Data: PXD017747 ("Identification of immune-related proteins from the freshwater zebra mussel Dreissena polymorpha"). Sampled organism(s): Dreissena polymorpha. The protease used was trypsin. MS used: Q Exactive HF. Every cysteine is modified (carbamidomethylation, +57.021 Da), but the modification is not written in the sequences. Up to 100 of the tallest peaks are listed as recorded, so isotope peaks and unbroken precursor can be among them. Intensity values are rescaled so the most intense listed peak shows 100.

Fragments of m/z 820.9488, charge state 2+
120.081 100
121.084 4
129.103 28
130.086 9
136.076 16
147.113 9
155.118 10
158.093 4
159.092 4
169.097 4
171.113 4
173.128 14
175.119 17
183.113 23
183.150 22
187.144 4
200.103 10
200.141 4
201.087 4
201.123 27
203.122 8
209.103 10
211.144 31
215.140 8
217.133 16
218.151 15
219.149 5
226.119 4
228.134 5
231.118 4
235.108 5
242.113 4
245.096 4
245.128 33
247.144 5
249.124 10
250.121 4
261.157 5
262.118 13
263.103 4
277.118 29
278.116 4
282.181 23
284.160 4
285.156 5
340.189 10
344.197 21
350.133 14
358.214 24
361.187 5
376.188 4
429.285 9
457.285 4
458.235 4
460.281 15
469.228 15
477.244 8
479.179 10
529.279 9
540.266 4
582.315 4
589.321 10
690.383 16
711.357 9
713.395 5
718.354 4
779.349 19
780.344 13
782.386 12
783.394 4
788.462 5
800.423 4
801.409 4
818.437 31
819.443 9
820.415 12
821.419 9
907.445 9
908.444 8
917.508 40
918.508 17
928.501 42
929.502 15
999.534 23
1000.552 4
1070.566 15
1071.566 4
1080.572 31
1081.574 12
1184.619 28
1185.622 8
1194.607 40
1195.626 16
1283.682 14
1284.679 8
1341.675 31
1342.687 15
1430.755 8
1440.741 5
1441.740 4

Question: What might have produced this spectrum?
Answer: LPFVNAAPIEELEAK
Confidence: 0.99

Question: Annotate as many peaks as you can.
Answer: immonium F = 120.081 | immonium F M+1 = 121.084 | y1-H2O = 129.103 | y1-NH3 = 130.086 | y1 = 147.113 | a2 = 183.150 | y2-H2O = 200.141 | y2-NH3 = 201.123 | b2 = 211.144 | y2 = 218.151 | API internal = 282.181 | VNA internal = 285.156 | PIE internal = 340.189 | PFV internal = 344.197 | b3 = 358.214 | FVN internal = 361.187 | a4 = 429.285 | b4 = 457.285 | y4 = 460.281 | PIEE internal = 469.228 | PFVNA internal = 529.279 | PIEEL internal = 582.315 | y5 = 589.321 | PIEELE internal = 711.357 | b7 = 713.395 | y6 = 718.354 | y8 = 928.501 | y8 M+1 = 929.502 | y9 = 999.534 | y10 = 1070.566 | y10 M+1 = 1071.566 | y11 = 1184.619 | y11 M+1 = 1185.622 | y12 = 1283.682 | y12 M+1 = 1284.679 | y13 = 1430.755
Likely also present: VTVFNYVQTELTAR [z=2] - y1 = 175.119 | y6 = 690.383 | y7 = 818.437 | y8 = 917.508 | y9 = 1080.572 | y10 = 1194.607 | y11 = 1341.675